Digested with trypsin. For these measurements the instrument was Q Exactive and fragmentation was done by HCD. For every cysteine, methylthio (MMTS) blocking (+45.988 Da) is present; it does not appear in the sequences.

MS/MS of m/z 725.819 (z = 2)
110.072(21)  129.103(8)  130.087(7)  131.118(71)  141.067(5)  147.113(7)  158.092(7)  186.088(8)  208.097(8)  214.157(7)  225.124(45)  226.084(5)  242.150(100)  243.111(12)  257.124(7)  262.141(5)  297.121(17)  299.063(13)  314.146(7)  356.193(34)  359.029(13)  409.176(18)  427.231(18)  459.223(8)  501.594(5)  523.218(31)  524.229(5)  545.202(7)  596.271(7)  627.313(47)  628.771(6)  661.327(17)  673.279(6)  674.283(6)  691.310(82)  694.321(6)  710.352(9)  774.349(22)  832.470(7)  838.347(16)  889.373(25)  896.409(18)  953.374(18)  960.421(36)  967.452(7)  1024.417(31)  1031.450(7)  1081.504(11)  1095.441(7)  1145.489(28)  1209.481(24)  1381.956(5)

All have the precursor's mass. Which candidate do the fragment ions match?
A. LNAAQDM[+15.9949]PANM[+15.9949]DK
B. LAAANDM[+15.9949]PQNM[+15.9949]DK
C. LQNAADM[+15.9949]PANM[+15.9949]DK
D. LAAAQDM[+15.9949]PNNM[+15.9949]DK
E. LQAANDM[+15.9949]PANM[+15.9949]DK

C, that is, LQNAADM[+15.9949]PANM[+15.9949]DK. In terms of matched b and y ions, the counts are 7 for A, 4 for B, 13 for C, 4 for D and 9 for E.

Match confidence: secure, 99%
Peak assignments: y1-H2O = 129.10, y1-NH3 = 130.09, y1 = 147.11, internal NA-CO = 158.09, internal NA = 186.09, a2 = 214.16, b2-NH3 = 225.12, b2 = 242.15, internal QN = 243.11, internal NAA = 257.12, y2 = 262.14, internal QNA = 314.15, b3 = 356.19, y3 = 409.18, b4 = 427.23, y4-CH4SO = 459.22, y4 = 523.22, internal PANM[+15.9949]D = 545.20, b6-NH3 = 596.27, y6-CH4SO = 627.31, y6-NH3 = 674.28, y6 = 691.31, y7-CH4SO = 774.35, y7 = 838.35, y8-CH4SO = 889.37, y8 = 953.37, y9 = 1024.42, y10-CH4SO = 1031.45, y10 = 1095.44, y11-CH4SO = 1145.49, y11 = 1209.48